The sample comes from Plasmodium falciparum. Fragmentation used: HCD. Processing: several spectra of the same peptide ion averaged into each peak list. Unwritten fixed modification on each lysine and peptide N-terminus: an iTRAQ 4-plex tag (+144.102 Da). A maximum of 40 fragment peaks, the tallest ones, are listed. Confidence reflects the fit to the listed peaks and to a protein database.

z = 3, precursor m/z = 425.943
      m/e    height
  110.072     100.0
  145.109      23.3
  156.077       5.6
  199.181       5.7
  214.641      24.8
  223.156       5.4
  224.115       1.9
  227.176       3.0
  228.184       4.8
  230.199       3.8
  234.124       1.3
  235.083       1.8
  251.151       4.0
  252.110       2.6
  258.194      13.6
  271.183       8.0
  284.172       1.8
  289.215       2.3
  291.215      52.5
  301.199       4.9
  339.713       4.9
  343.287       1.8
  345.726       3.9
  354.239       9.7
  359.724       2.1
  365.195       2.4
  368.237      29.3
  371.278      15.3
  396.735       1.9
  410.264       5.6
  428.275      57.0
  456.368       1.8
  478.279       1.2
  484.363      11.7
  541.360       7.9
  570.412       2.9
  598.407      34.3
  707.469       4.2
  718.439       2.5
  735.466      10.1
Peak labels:
immonium H	110.07
whole tag	145.11
int. II-28	199.18
y2^2+	214.64
int. HI-28	223.16
int. NH-28	224.12
int. II	227.18
a1	230.20
int. HI	251.15
int. NH	252.11
b1	258.19
y3^2+	271.18
y1	291.22
y4^2+	339.71
a2	343.29
b5-17^2+	359.72
int. INH	365.20
b5^2+	368.24
b2	371.28
y5^2+	396.74
y2-18	410.26
y2	428.28
a3	456.37
int. IINH	478.28
b3	484.36
y3	541.36
a4	570.41
b4	598.41
a5	707.47
b5-17	718.44
b5	735.47
Likeliest peptide: LIINHIHK (0.99)
Elemental formula: C54[13C]6H102N16[15N]2O12
Calculated mass: 1274.8067 Da
Backbone bonds with an ion: 7 of 7